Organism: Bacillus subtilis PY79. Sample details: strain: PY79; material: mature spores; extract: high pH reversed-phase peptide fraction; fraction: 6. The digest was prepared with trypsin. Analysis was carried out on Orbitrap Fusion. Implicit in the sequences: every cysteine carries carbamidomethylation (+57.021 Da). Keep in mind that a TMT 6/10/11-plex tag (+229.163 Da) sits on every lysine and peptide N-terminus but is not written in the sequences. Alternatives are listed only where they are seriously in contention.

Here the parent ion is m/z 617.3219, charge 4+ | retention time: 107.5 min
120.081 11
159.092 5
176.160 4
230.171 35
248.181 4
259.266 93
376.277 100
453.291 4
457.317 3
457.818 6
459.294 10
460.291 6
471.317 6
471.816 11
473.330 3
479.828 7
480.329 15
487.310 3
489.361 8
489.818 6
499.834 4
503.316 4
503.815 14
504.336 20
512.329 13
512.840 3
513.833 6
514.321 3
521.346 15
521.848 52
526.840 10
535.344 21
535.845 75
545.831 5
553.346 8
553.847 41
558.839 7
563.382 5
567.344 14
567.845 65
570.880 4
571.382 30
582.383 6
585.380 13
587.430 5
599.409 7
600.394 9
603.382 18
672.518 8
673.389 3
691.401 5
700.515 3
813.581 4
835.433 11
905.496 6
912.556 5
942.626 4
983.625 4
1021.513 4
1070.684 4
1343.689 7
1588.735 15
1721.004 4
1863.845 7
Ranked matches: {"VAFGSVDFAPCADFELLK with a sodium ion in place of a proton (+21.982 Da); the site is not settled": "40%"}
Neutral mass: 2465.258 Da
Fragment matches: {"immonium F": 120.08, "whole tag": 230.17, "y1": 376.28, "y2": 489.36, "b5-H2O": 673.39, "b5": 691.40, "b7": 905.50, "y9": 1343.69, "b13": 1588.74}